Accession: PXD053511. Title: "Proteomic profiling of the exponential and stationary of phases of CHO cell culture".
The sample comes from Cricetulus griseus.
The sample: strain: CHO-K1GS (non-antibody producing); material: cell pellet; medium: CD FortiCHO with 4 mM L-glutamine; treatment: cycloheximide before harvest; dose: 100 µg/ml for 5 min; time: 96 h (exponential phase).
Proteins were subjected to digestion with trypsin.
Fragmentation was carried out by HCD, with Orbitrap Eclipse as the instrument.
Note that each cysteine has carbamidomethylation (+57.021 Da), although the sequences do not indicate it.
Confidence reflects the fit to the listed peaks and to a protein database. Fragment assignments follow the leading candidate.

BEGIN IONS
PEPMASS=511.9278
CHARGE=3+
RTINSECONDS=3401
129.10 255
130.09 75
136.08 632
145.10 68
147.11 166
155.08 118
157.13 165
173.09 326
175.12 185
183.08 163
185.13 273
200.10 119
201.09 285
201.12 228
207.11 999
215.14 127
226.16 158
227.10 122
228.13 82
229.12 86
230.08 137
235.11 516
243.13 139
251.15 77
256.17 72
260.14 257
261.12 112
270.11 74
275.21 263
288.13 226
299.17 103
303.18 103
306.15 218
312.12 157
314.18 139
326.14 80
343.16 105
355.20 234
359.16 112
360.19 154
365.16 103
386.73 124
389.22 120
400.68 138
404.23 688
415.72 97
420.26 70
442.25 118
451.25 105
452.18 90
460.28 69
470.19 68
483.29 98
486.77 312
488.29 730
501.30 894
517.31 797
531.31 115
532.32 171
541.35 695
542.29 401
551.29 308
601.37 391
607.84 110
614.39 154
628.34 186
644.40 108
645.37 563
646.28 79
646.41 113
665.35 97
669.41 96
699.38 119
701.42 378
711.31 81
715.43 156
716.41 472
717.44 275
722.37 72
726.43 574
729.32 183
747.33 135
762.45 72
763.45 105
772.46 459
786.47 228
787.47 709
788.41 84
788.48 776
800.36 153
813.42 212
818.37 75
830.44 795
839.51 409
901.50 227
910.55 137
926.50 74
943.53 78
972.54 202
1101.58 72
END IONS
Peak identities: 175.12 is y1 +R | 303.18 is y2 +Q | 404.23 is y3 +T | 517.31 is y4 +I | 645.37 is y5 +Q | 716.41 is y6 +A | 288.13 is b2 +TW | 646.28 is b6 | 747.33 is b7 +T | 818.37 is b8 +A | 628.34 is y5-NH3 | 314.18 is y5-H2O^2 | 699.38 is y6-NH3 | 729.32 is b7-H2O | 800.36 is b8-H2O | 260.14 is a2
Proposed sequence: TWTAADTAAQITQR 99%
Chemical formula: C65H104N20O23 | Theoretical neutral mass: 1532.7583 Da | Precursor error: +2.1 ppm | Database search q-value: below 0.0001 | Residues whose order the peaks leave open: T1-W2, T3-D6
Apparently also in the isolation window: KPYVLNDLEAEASLPEKK (4+, m/z 511.78): 147.11 is y1 | 226.16 is b2 | 275.21 is y2 | 389.22 is b3 | 488.29 is b4 | 501.30 is y4 | 601.37 is b5 | 614.39 is y5 | 701.42 is y6 | 772.46 is y7 | 830.44 is b7 | 901.50 is y8 | 943.53 is b8 | 972.54 is y9 | 1101.58 is y10